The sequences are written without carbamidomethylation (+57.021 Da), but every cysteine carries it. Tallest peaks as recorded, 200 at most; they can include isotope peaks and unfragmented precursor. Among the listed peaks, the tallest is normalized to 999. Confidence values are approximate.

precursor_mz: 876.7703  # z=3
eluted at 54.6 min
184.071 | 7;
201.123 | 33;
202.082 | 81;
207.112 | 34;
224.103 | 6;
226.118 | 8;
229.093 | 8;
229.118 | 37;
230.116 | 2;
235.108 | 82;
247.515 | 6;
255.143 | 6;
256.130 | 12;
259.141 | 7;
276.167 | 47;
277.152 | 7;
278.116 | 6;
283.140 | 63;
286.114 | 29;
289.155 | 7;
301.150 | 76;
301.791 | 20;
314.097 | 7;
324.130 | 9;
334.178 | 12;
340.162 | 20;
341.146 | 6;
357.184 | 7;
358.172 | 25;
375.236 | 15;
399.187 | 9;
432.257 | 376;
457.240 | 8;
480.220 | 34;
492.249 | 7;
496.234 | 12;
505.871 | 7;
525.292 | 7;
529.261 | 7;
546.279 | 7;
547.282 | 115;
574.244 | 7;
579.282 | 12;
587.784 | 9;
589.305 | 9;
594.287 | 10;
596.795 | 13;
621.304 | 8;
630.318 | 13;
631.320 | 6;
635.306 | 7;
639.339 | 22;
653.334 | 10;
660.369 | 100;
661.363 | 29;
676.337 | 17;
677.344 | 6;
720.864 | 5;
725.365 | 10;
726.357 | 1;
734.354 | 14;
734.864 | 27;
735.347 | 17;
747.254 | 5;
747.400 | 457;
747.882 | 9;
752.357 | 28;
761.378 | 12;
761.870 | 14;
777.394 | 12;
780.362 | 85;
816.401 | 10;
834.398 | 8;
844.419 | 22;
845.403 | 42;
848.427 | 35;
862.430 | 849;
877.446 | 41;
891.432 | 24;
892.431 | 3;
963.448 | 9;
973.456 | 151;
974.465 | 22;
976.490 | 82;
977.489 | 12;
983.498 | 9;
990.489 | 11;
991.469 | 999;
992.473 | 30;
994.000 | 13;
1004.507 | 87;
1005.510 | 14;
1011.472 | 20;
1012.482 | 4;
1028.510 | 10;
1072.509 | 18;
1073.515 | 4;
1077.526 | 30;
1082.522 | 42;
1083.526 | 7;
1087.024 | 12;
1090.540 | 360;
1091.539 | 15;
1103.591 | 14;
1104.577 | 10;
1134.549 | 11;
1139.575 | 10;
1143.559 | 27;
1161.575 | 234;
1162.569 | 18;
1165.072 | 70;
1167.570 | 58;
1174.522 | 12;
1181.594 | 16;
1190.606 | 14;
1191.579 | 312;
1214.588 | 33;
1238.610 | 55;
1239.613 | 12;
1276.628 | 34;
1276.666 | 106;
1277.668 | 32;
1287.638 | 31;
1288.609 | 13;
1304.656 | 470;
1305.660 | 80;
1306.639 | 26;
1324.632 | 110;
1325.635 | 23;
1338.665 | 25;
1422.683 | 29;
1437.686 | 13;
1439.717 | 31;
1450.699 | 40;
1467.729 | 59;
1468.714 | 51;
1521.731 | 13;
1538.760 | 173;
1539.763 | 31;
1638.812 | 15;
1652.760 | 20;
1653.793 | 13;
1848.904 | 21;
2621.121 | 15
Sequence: NSVGVGEHPVTGGIYAVEN[Deamidated]SIDGVTR
Estimated confidence: 0.99
Competing matches: none close
Modifications: deamidation on N19 | Formula: C112H178N32O41 | Calculated monoisotopic mass: 2627.2827 Da | Mass error: +2.4 ppm | Matched intensity: 81% | Bond coverage: 20 of 25 | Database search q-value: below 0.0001 | Protein: Pyrroloquinoline quinone-dependent pyranose dehydrogenase beta-propeller domain-containing protein (SMACR_09305, A0A8S8ZWW0) | Position in protein: 217-242 | Species: Sordaria macrospora | Precursor neutral mass: 2627.289 Da | Order not shown by the fragments: N1-S2, G6-H8, P9-V10, T25-R26
Ion assignments: 276.167 y2 | 375.236 y3 | 432.257 y4 | 547.282 y5 | 660.369 y6 | 747.400 y7 | 862.430 y8 | 991.469 y9 | 496.234 y9 2+ | 1090.540 y10 | 1161.575 y11 | 1324.632 y12 | 747.882 y14 2+ | 202.082 b2 | 301.150 b3 | 358.172 b4 | 457.240 b5 | 780.362 b8 | 976.490 b10 | 1077.526 b11 | 1134.549 b12 | 1191.579 b13 | 1304.656 b14 | 1467.729 b15 | 734.354 b15 2+ | 1538.760 b16 | 259.141 y2-NH3 | 844.419 y8-H2O | 845.403 y8-NH3 | 973.456 y9-H2O | 1143.559 y11-H2O | 1306.639 y12-H2O | 184.071 b2-H2O | 283.140 b3-H2O | 340.162 b4-H2O | 341.146 b4-NH3 | 587.784 b13-NH3 2+ | 1287.638 b14-NH3 | 1450.699 b15-NH3 | 725.365 b15-H2O 2+ | 1521.731 b16-NH3 | 761.378 b16-NH3 2+ | 1276.666 a14 | 201.123 internal VT | 207.112 internal YA-CO | 229.118 internal VE | 235.108 internal YA | 277.152 internal IY | 324.130 internal GEH | 334.178 internal GIY | 974.465 y9-H2O M+1 | 977.489 b10 M+1 | 992.473 y9 M+1 | 1091.539 y10 M+1 | 1162.569 y11 M+1 | 1277.668 a14 M+1 | 1305.660 b14 M+1 | 1325.635 y12 M+1 | 1539.763 b16 M+1

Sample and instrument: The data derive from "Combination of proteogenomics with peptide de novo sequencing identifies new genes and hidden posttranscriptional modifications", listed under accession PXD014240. This sample is of Sordaria macrospora origin. Experimental condition: strain: R19027 (wild type); genotype: wild type; genome: PRJNA391581; material: mycelium; time: 7 days; medium: BMM liquid medium; method: trypsin digestion, pH 8. Proteolysis was carried out with trypsin.